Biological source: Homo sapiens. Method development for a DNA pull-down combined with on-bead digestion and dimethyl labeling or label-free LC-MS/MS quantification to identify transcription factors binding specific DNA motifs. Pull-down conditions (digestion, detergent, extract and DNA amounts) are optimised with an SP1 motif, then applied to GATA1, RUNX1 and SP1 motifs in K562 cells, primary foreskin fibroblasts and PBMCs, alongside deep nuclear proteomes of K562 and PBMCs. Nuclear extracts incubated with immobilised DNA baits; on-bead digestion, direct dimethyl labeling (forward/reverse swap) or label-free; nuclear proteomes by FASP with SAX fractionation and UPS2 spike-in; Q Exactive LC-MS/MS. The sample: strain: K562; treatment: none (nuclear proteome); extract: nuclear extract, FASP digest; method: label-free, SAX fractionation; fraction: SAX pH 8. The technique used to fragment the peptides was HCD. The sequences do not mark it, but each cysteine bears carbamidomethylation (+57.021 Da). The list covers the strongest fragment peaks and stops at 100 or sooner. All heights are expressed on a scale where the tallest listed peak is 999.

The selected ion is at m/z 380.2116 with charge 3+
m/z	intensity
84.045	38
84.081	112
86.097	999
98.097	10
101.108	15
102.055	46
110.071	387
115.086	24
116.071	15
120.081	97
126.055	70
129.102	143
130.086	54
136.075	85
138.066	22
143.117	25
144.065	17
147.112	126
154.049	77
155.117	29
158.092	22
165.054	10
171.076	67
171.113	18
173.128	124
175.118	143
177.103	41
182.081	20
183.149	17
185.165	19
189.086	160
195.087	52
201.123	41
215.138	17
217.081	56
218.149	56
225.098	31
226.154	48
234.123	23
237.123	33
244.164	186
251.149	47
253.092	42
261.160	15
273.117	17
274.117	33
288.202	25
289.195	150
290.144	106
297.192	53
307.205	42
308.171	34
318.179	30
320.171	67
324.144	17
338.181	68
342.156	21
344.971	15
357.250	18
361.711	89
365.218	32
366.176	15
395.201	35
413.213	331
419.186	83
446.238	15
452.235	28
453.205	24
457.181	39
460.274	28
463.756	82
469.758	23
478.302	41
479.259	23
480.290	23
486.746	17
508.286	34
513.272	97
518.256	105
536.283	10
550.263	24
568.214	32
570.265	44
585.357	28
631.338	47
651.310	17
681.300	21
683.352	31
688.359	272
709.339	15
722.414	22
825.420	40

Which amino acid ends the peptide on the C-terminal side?
Arginine (R)

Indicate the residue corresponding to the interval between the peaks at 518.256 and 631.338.
Here the gap is 113.082, a match for leucine or isoleucine (L/I) with its residue mass of 113.084.

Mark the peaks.
175.118 [y1], 290.144 [y2], 419.186 [y3], 518.256 [y4], 631.338 [y5], 688.359 [y6], 825.420 [y7], 413.213 [y7^2], 469.758 [y8^2], 513.272 [y9^2], 201.123 [b2], 508.286 [b5], 158.092 [y1-NH3], 273.117 [y2-NH3], 173.128 [a2], 480.290 [a5], 143.117 [GI-CO internal], 171.113 [GI internal], 195.087 [HG internal], 251.149 [LH internal], 308.171 [LHG internal], 320.171 [SLH-H2O internal], 338.181 [SLH internal], 395.201 [SLHG internal], 84.045 [immonium E-H2O], 86.097 [immonium L/I], 102.055 [immonium E], 110.071 [immonium H]

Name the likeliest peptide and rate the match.
1. LSLHGIVEDR [99%]

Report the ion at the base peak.
m/z 86.097 represents immonium L/I, namely the immonium ion of leucine or isoleucine.

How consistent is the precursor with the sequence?
Theoretical m/z = 380.2120, thus error = -1.1 ppm.

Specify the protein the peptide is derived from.
Cell cycle and apoptosis regulator protein 2 (CCAR2, Q8N163), residues 518 to 527.

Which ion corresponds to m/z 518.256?
The signal at m/z 518.256 corresponds to y4, namely the last 4 residues (VEDR), charge 1+.